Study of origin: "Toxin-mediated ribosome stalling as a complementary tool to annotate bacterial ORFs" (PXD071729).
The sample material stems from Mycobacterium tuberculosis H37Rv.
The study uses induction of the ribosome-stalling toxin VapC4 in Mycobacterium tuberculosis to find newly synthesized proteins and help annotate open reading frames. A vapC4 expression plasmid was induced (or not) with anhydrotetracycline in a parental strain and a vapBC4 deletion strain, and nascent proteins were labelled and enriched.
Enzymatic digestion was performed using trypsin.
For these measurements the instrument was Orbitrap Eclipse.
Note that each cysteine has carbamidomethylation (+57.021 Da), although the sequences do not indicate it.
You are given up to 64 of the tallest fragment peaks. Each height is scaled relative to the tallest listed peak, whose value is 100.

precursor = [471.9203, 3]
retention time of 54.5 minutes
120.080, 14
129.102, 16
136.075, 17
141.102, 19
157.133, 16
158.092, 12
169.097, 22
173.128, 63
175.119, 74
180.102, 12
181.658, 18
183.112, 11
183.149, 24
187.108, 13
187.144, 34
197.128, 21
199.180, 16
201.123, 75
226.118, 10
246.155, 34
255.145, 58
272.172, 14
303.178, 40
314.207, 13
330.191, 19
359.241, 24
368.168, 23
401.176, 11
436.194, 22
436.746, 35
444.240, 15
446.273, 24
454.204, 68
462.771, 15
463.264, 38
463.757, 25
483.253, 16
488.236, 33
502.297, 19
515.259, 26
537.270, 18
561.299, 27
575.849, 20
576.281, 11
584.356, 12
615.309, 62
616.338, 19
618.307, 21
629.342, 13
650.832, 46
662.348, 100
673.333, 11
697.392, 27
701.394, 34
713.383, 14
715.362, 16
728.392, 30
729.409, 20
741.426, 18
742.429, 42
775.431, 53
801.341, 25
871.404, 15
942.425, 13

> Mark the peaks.
175.119 y1+, 615.309 y12++, 650.832 y13++, 359.241 y3+, 616.338 y6+, 537.270 y10++, 157.133 a2+, 444.240 y8++, 158.092 y1-NH3+

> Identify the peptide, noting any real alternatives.
LAGVADRDAADALR
Estimated confidence: almost certain
Probable co-eluting peptide: APITDALSR (2+, m/z 472.26): 169.097 b2+, 446.273 y4+, 561.299 y5+, 662.348 y6+, 775.431 y7+